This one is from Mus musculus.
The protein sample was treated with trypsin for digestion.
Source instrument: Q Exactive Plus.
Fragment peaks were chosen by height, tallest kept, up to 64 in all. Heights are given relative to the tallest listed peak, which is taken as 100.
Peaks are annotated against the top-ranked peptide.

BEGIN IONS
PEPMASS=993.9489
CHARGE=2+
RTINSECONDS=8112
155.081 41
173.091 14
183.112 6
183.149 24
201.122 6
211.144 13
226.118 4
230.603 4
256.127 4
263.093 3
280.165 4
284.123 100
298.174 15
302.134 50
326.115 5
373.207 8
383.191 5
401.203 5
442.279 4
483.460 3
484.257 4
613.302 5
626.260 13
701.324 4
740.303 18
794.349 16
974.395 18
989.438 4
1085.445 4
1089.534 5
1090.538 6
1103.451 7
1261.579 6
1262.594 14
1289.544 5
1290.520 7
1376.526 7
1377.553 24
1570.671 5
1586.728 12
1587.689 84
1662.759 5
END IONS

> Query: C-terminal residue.
Phenylalanine, symbol F.

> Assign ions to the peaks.
155.08	b2-H2O
173.09	b2
183.11	internal LS-H2O
183.15	internal PL-CO
201.12	internal LS
211.14	internal PL
280.17	internal PLS-H2O
284.12	b3-H2O
298.17	internal PLS
302.13	b3
326.12	y2
373.21	a4
383.19	b4-H2O
401.20	b4
484.26	internal PLSW
626.26	y5
740.30	y6
974.40	y8
1085.45	y9-H2O
1103.45	y9
1289.54	y10

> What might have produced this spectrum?
ATEVPLSWESFNKGDC[+57.0215]F
Confidence: high, 99%

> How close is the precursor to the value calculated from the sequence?
m/z (calc) = 993.9487; error = +0.2 ppm.